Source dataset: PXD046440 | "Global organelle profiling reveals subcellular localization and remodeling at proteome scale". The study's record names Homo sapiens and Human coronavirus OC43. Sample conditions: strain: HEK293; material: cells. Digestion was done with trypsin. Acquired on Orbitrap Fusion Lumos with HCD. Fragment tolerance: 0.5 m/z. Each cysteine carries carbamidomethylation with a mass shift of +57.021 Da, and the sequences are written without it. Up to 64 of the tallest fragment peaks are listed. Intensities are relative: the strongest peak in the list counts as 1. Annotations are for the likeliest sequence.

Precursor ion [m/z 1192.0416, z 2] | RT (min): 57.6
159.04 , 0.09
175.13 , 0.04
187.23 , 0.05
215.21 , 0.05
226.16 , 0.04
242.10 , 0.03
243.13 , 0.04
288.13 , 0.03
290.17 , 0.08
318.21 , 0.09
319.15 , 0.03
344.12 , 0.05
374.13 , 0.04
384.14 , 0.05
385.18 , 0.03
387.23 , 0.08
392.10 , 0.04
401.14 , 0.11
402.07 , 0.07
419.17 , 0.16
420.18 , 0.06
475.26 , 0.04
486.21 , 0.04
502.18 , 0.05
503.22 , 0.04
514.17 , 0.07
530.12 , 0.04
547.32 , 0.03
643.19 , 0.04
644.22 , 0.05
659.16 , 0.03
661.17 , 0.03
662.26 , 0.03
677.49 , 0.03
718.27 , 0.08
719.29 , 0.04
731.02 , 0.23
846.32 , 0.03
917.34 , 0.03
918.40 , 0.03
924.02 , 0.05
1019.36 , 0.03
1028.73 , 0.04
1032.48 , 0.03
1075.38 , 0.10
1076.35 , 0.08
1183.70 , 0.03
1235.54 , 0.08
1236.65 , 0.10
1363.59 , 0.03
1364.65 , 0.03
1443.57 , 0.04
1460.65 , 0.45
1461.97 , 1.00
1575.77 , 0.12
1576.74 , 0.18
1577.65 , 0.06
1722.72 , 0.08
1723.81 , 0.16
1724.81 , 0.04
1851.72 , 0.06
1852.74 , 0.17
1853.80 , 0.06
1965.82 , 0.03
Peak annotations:
mz,ion
175.13,y1+
288.13,y2+
290.17,a2+
318.21,b2+
387.23,y3+
401.14,b3-H2O+
419.17,b3+
420.18,b3+ isotope
502.18,y4+
514.17,b4-H2O+
643.19,b5-H2O+
644.22,b5-NH3+
661.17,b5+
718.27,y6+
719.29,y6+ isotope
731.02,y13++
846.32,y7+
917.34,y8+
1075.38,y10+
1076.35,y10+ isotope
1235.54,y11+
1363.59,y12+
1443.57,y13-NH3+
1460.65,y13+
1575.77,y14+
1722.72,y15+
1851.72,y16+
Matches:
1. WMTIEFDPQCGTAQSEDVLR | almost certain, 99%
Modifications: only the fixed ones
Elemental formula: C102H155N27O35S2
Bond coverage: 16 of 19
Order not fixed by the main ion series: W1-M2, G11-T12, S15-E16